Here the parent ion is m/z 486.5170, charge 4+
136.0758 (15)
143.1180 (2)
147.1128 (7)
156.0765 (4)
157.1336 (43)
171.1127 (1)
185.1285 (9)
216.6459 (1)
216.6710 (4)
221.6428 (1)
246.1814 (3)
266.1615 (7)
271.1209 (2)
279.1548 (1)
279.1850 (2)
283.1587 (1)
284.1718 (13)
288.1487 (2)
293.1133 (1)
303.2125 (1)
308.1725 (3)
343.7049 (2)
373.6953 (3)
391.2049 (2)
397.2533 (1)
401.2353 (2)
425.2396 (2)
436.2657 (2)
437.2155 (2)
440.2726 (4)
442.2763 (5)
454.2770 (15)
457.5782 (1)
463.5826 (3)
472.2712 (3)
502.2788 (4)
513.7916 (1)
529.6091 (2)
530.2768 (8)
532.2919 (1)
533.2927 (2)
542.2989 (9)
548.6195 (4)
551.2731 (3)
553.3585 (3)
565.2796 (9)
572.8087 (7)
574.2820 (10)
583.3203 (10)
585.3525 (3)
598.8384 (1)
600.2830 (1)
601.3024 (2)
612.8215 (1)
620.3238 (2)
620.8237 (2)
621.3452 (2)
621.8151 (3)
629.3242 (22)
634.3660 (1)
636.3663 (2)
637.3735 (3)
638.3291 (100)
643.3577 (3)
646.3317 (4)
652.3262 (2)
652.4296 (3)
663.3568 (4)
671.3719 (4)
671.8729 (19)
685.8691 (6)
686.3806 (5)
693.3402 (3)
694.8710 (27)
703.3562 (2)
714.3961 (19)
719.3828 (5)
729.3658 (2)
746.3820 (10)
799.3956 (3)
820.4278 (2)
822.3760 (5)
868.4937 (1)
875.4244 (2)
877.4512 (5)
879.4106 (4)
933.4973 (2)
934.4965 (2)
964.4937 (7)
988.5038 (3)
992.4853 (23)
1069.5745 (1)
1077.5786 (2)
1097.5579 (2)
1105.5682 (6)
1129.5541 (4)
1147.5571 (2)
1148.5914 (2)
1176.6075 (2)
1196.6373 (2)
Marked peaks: 147.1128 (y1+) | 303.2125 (y2+) | 440.2726 (y3+) | 513.7916 (y9++) | 532.2919 (b4+) | 533.2927 (y10-H2O++) | 542.2989 (y10++) | 553.3585 (y4+) | 598.8384 (y11++) | 646.3317 (b5+) | 652.4296 (y5+) | 729.3658 (b6-H2O+) | 820.4278 (y15++) | 868.4937 (y7+)
Proposed sequence: FRLDNTLGGTSEVIHRK
Confidence: 0.90
Mods: none | Molecular formula: C84H139N27O26 | Calculated mass: 1942.0385 Da | Precursor mass error: +0.2 ppm | Share of listed intensity explained: 7% | From protein: Paired amphipathic helix protein Sin3a (Sin3a, Q60520) | Species: Mus musculus | Observed mass: 1942.039 Da | Residues whose order the peaks leave open: F1-R2, L3-D4, G9-T10, S11-E12

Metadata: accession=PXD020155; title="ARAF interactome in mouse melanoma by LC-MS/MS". The sample was obtained from Mus musculus. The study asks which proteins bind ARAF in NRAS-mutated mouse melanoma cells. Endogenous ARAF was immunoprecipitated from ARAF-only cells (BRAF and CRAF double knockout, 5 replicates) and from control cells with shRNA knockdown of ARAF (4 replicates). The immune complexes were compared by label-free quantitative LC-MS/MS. The sample: strain: NRAS-mutated mouse melanoma cells; material: cultured melanoma cells; medium: HAM F-12 with 10% fetal bovine serum; extract: anti-ARAF immunoprecipitation, on-bead tryptic digest. Protein digestion was performed with trypsin. MS2 spectra: HCD, acquired on Q Exactive HF-X.